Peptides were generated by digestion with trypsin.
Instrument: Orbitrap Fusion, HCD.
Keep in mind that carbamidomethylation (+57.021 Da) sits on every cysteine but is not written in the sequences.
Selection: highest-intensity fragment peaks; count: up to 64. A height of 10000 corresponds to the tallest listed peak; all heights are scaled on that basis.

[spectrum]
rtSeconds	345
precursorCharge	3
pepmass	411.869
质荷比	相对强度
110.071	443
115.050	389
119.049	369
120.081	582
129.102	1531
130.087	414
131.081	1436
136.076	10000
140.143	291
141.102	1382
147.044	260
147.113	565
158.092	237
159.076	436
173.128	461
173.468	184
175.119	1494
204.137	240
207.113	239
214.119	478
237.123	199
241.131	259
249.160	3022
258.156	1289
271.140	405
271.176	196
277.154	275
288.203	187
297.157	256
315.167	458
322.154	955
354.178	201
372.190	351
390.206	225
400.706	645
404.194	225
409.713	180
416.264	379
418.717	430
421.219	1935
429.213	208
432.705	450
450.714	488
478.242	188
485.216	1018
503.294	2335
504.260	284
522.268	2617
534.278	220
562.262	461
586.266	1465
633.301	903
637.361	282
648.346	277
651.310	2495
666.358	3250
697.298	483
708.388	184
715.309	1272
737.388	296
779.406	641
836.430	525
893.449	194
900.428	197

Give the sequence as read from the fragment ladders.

The precursor m/z of 411.869 at charge 3+ translates to a neutral mass of 1232.585 Da.

y ions in order from the C-terminus, measured from water plus a proton (19.018):
y1 175.119: +156.101 = R
y2 322.154: +147.035 = M(+15.99)
y3 485.216: +163.062 = Y
y4 586.266: +101.050 = T
y5 715.309: +129.043 = E
Difference between MH+ and the last y ion: 518.28 = an open gap

That gives (518.28 Da)ETYM[Oxidation]R; these steps do not settle the rest.

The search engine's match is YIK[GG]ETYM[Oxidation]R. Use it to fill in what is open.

YIK[GG] weighs 518.285, for the gap of 518.28.
Whole peptide: calculated 1232.586 Da, measured 1232.585.

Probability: 0.99
Ion assignments: 136.08 (Imm-Y) | 158.09 (y1-17) | 175.12 (y1) | 249.16 (a2) | 258.16 (y2-64) | 277.15 (b2) | 322.15 (y2) | 421.22 (y3-64) | 485.22 (y3) | 522.27 (y4-64) | 586.27 (y4) | 651.31 (y5-64) | 697.30 (y5-18) | 715.31 (y5) | 893.45 (y6-64)